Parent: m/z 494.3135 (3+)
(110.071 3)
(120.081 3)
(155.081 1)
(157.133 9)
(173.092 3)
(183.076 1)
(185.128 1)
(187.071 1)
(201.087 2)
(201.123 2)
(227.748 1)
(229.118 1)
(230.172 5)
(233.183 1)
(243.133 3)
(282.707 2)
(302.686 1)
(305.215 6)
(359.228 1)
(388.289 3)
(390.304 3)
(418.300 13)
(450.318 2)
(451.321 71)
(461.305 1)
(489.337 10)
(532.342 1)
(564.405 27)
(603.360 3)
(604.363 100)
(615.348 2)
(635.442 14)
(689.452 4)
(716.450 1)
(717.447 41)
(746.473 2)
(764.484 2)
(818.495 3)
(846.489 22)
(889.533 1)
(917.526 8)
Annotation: 451.321 is y1+ | 564.405 is y2+ | 282.707 is y2++ | 635.442 is y3+ | 764.484 is y4+ | 418.300 is b1+ | 489.337 is b2+ | 604.363 is b3+ | 717.447 is b4+ | 846.489 is b5+ | 917.526 is b6+ | 746.473 is y4-H2O+ | 390.304 is a1+ | 689.452 is a4+ | 818.495 is a5+ | 889.533 is a6+ | 157.133 is int(AL-CO) | 173.092 is int(EA-CO) | 183.076 is int(EA-H2O) | 185.128 is int(AL) | 187.071 is int(AD) | 201.087 is int(EA) | 201.123 is int(DI-CO) | 229.118 is int(DI) | 243.133 is int(IE) | 305.215 is tag ion
Matches:
1. [TMTpro]-IADIEALK[TMTpro], probability 0.80
2. [TMTpro]-LADLEALK[TMTpro], probability 0.20
The sequence fits with Ile and with Leu.
Measured neutral mass: 1479.919 Da

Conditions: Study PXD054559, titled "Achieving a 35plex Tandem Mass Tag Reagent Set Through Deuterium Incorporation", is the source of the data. The sample was obtained from Homo sapiens. Recorded for this sample: material: cells. The peptides result from digestion with trypsin. The experiment used HCD for fragmentation.